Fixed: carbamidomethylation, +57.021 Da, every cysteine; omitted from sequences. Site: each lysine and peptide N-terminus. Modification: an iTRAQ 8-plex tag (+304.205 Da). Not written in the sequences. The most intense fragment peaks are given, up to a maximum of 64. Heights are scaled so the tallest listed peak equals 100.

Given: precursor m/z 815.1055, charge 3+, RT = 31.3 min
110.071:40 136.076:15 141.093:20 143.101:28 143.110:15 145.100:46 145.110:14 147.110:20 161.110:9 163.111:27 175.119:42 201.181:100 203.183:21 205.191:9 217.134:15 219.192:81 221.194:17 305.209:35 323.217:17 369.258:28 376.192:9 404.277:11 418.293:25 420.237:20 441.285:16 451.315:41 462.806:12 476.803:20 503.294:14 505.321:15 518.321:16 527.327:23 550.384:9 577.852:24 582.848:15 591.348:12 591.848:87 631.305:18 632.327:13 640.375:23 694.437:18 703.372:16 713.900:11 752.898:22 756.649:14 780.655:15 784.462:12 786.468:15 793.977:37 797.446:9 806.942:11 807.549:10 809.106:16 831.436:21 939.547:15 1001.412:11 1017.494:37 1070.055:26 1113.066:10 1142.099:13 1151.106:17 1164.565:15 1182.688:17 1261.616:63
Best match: KGSATEPFGEQAENTIR - 99%
Modified residues: only the fixed ones | Measured neutral mass: 2442.295 Da | Termini: one end was not made by the enzyme
Identified fragments: 175.119 -> y1; 503.294 -> y4; 632.327 -> y5; 703.372 -> y6; 831.436 -> y7; 1017.494 -> y9; 1164.565 -> y10; 1261.616 -> y11; 631.305 -> y11++; 369.258 -> b1++; 441.285 -> b3++; 476.803 -> b4++; 527.327 -> b5++; 1182.688 -> b6; 591.848 -> b6++; 640.375 -> b7++; 713.900 -> b8++; 806.942 -> b10++; 518.321 -> b5-H2O++; 582.848 -> b6-H2O++; 1070.055 -> b15-NH3++; 809.106 -> precursor-H2O+++; 305.209 -> tag ion

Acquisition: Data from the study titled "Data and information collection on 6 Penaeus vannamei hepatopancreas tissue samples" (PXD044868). In terms of species, the sample is from Penaeus vannamei. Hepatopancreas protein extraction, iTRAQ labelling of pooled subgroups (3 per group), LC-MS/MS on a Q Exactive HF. Sample details: material: hepatopancreas; treatment: white spot syndrome virus infection; time: 12 h post infection. Peptides were generated by digestion with trypsin. The experiment used Q Exactive HF as its mass spectrometer.